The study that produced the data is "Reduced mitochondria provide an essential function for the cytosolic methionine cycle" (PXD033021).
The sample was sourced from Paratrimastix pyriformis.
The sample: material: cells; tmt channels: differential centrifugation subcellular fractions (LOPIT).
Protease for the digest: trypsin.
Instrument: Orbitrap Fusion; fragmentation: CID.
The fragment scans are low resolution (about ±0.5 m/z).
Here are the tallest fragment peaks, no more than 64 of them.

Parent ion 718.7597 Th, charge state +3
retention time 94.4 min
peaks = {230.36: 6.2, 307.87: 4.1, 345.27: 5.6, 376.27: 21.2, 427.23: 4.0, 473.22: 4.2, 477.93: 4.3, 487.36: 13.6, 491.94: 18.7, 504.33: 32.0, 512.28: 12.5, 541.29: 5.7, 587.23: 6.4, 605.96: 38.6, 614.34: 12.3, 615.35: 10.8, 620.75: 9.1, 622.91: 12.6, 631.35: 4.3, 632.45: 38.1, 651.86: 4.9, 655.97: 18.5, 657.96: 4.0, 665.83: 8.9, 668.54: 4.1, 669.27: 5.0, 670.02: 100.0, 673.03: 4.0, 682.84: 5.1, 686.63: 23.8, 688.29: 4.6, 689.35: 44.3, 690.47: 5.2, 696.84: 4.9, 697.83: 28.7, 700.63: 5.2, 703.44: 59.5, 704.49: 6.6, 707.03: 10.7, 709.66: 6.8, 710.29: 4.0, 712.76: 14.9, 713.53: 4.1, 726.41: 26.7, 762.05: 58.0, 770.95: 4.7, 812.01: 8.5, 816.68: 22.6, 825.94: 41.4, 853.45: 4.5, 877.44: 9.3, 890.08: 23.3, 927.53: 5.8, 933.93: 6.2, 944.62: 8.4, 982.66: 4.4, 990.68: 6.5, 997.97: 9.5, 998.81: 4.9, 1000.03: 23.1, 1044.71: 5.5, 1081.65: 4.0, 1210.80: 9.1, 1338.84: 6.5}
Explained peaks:
376.27 → y1
504.33 → y2
632.45 → y3
703.44 → y4
816.68 → y5
944.62 → y6
651.86 → y9++
487.36 → b2
853.45 → b6
427.23 → b6++
982.66 → b7
491.94 → b7++
1081.65 → b8
541.29 → b8++
1210.80 → b9
605.96 → b9++
1338.84 → b10
670.02 → b10++
726.41 → b11++
762.05 → b12++
825.94 → b13++
890.08 → b14++
614.34 → y3-H2O
927.53 → y6-NH3
712.76 → precursor-H2O+++
704.49 → y4 M+1
Sequence: [+229.1629]-TRPGVLEVEQLAQQK[+229.1629] (confident)
Chemical formula: C89[13C]8H166N24[15N]2O28 | Precursor mass error: -0.1 ppm | Backbone bonds with an ion: 10 of 14 | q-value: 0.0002 | Organism: Paratrimastix pyriformis